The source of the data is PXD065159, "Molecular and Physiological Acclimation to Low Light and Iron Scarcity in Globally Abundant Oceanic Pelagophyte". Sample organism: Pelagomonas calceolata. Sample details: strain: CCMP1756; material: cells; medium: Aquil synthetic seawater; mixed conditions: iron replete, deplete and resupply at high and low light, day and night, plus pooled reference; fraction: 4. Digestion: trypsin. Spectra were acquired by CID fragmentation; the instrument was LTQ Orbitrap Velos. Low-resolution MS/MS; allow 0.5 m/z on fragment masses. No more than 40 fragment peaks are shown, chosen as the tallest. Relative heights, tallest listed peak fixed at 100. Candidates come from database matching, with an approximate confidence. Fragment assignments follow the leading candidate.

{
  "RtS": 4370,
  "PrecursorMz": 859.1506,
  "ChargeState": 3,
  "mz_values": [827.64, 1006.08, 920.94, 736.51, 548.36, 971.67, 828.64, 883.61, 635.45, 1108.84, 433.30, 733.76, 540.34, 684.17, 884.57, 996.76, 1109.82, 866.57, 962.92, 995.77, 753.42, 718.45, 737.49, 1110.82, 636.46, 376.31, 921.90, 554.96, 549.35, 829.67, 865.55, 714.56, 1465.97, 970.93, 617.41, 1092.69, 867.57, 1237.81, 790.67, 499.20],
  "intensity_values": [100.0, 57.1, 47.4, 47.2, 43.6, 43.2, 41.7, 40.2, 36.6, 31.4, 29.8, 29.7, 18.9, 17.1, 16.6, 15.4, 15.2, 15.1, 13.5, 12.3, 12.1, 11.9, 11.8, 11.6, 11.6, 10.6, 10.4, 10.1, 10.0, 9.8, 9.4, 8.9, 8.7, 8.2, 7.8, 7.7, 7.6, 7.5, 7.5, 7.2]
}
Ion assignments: y1 +K[+229.1629] 376.31, y2 +G 433.30, y3 +D 548.36, y4 +S 635.45, y5 +T 736.51, y6 +F 883.61, y7 +L 996.76, y7^2 499.20, b5 714.56, b6 +I 827.64, b8 +PA 995.77, b9 +I 1108.84, b9^2 554.96, b10 +E 1237.81, b11^2 +E 684.17, b12 +V 1465.97, b12^2 733.76, b13^2 +N 790.67, b15^2 +LF 920.94, y4-H2O 617.41, y5-H2O 718.45, y6-H2O 865.55, y8-H2O 1092.69, y3 iso1 549.35, y4 iso1 636.46, y5 iso1 737.49, b6 iso1 828.64, y6 iso1 884.57, b9 iso1 1109.82
Shortlist:
1) [+229.1629]-LGVTNIPAIEEVNLFTSDGK[+229.1629]: 0.99
Measured neutral mass: 2574.430 Da